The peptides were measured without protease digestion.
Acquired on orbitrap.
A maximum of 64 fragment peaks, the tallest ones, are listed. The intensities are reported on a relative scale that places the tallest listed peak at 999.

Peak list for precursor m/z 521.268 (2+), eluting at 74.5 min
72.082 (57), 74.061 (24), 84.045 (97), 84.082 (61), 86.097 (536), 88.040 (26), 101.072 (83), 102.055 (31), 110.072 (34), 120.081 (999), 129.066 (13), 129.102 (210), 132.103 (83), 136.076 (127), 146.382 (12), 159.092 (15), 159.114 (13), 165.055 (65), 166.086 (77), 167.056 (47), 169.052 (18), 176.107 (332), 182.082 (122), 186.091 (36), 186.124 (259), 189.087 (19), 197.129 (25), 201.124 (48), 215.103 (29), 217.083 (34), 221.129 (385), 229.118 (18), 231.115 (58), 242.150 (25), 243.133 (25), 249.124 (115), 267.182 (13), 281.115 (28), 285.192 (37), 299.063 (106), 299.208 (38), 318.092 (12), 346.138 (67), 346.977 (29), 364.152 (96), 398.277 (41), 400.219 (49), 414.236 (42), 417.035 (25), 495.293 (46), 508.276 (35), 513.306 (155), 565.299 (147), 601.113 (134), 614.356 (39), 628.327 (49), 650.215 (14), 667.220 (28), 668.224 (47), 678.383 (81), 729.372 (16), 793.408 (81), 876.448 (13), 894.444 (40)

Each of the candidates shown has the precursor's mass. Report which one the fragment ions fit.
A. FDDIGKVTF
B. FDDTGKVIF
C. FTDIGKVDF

FTDIGKVDF, labeled C.

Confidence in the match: firm, 99%
Explained peaks:
72.082 imm V
74.061 imm T
84.082 imm K-NH3
86.097 imm L/I
88.040 imm D
120.081 imm F
166.086 y1
186.124 int. GK
189.087 int. TD-CO
201.124 int. DI-CO
215.103 int. VD
217.083 int. TD
221.129 a2
229.118 int. DI
231.115 b2-H2O
249.124 b2
281.115 y2
285.192 int. GKV
299.208 int. IGK
346.138 b3-H2O
364.152 b3
398.277 int. IGKV
400.219 int. GKVD
414.236 int. DIGK
508.276 y4
565.299 y5
678.383 y6
793.408 y7
876.448 b8
894.444 y8